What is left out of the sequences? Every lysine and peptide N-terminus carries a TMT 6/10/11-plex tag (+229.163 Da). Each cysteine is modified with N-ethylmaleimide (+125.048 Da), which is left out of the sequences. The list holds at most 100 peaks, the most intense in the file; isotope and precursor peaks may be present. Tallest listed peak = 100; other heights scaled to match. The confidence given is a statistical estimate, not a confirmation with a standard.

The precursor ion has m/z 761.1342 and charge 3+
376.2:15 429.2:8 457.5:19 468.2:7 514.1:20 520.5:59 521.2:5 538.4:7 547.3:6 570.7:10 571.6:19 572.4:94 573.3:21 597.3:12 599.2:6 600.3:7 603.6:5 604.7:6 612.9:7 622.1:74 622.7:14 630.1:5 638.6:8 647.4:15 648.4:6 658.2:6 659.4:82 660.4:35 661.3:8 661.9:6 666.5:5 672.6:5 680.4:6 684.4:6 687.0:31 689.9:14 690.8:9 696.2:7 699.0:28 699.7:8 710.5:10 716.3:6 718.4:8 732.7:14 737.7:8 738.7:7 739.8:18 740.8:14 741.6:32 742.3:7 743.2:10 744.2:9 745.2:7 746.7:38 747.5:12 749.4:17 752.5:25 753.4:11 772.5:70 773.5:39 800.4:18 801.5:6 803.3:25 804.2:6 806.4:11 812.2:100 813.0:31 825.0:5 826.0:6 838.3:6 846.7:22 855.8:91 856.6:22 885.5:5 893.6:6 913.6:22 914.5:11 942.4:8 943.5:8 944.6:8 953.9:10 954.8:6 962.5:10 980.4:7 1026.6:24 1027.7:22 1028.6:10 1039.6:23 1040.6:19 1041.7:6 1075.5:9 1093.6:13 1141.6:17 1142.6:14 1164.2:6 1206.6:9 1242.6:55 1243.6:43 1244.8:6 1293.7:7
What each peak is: y1 = 376.2; y8(2+) = 520.5; b8(2+) = 571.6; y3 = 572.4; y3+i = 573.3; b9(2+) = 622.1; y4 = 659.4; y4+i = 660.4; b11-H2O(2+) = 689.9; b11(2+) = 699.0; y12(2+) = 741.6; b12-H2O(2+) = 746.7; y5 = 772.5; y5+i = 773.5; b5 = 800.4; b5+i = 801.5; b13(2+) = 812.2; b14(2+) = 855.8; y6 = 885.5; b6 = 913.6; b6+i = 914.5; y16(2+) = 962.5; b7 = 1026.6; y8 = 1039.6; y8+i = 1040.6; b8 = 1141.6; b8+i = 1142.6; b9 = 1242.6; b9+i = 1243.6
Candidate sequences:
1. ETQVILLDTPGIISPVK (very high, 99%)
Mods: only the fixed ones
Precursor mass error: +4.3 ppm
Intensity explained: 60%
Cleavages seen: 11 of 16
Species: Mus musculus
Order not fixed by the main ion series: T2-I5, P10-G11, P15-V16

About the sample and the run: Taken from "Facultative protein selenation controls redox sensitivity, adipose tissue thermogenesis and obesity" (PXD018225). Derived from Mus musculus. Protease: trypsin. MS2 spectra: CID, acquired on LTQ Orbitrap Velos. Fragment m/z values are accurate only to about 0.5.